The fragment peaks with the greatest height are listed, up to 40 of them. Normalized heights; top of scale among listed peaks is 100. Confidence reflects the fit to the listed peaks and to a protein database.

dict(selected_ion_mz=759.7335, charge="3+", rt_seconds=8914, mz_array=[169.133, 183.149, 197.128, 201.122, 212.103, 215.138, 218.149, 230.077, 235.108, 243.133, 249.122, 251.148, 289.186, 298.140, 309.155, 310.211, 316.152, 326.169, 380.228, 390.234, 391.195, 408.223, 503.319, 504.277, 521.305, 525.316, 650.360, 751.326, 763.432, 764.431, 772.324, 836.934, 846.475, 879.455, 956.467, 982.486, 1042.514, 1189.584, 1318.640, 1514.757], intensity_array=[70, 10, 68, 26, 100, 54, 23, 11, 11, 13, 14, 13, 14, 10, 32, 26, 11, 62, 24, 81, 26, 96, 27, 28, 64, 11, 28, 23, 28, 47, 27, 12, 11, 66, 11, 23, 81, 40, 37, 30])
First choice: ELPNPVIPVEFYDNFITAAK
Match confidence: secure, 99%
Not ruled out: -
Modified residues: none
Calculated monoisotopic mass: 2276.1729 Da
Share of listed intensity explained: 81%
Bond coverage: 11 of 19
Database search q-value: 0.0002
Source protein: PIK3R1_2_3 (MEDL_24458, A0A8S3S046)
Species: Mytilus edulis
Residues whose order the peaks leave open: E1-L2, P3-I7, P8-V9, N14-F15, A19-K20
Assigned peaks: 218.15 = y2, 289.19 = y3, 390.23 = y4, 503.32 = y5, 764.43 = y7, 879.46 = y8, 1042.51 = y9, 1189.58 = y10, 1318.64 = y11, 1514.76 = y13, 243.13 = b2, 763.43 = b7, 201.12 = y2-NH3, 215.14 = a2, 169.13 = internal PV-CO, 197.13 = internal PV, 212.10 = internal PN, 230.08 = internal DN, 309.16 = internal PNP, 310.21 = internal PVI, 326.17 = internal PVE, 408.22 = internal PNPV, 521.31 = internal PNPVI, 751.33 = internal PVEFYD

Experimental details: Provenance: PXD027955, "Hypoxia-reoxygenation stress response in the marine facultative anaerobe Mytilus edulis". Sample source (organism): Mytilus edulis. Recorded for this sample: material: digestive gland mitochondria; extract: phosphoprotein enrichment; treatment: hypoxia-reoxygenation (10 min anoxia, 15 min reoxygenation). Cleavage enzyme: trypsin. Analysis was carried out on Q Exactive.